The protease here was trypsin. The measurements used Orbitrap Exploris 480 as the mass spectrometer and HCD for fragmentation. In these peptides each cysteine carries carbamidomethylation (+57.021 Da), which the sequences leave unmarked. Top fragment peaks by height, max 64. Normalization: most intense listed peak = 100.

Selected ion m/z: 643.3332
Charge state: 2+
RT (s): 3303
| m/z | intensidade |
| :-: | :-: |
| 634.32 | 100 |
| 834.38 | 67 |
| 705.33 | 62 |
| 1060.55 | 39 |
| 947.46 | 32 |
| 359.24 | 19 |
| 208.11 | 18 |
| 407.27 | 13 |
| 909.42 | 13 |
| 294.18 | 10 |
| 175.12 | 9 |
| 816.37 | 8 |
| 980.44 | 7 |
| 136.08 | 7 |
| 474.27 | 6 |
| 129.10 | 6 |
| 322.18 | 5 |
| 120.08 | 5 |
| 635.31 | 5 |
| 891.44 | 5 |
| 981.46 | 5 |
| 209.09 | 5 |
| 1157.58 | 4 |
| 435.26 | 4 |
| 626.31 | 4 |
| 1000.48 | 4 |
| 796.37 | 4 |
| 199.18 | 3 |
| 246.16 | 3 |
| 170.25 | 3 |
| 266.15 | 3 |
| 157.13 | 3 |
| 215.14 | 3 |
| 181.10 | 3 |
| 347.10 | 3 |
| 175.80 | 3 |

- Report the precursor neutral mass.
  The value is 1284.652 Da, the product of (m/z − 1.00728) and 2.

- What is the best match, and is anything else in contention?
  {"QPLLEACDALR": "99%"}

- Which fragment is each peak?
  175.12 y1 | 208.11 b2-H2O | 209.09 b2-NH3 | 322.18 b3-NH3 | 347.10 ACD internal | 359.24 y3 | 435.26 b4-NH3 | 474.27 y4 | 634.32 parent-H2O^2+ | 705.33 y6 | 816.37 y7-H2O | 834.38 y7 | 909.42 b8-H2O | 947.46 y8 | 980.44 b9-H2O | 1060.55 y9

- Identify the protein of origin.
  cysteine--tRNA ligase (Cars2, A0A8I5ZXZ9), residues 579 to 589 (not unique: other genes encoding it, 1).

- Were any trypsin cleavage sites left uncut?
  None.

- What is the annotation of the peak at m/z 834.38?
  The peak at m/z 834.38 is y7: the last 7 residues (EACDALR), charge 1+.

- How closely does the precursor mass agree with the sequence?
  The calculated m/z comes out at 643.3321, for an error of +1.7 ppm.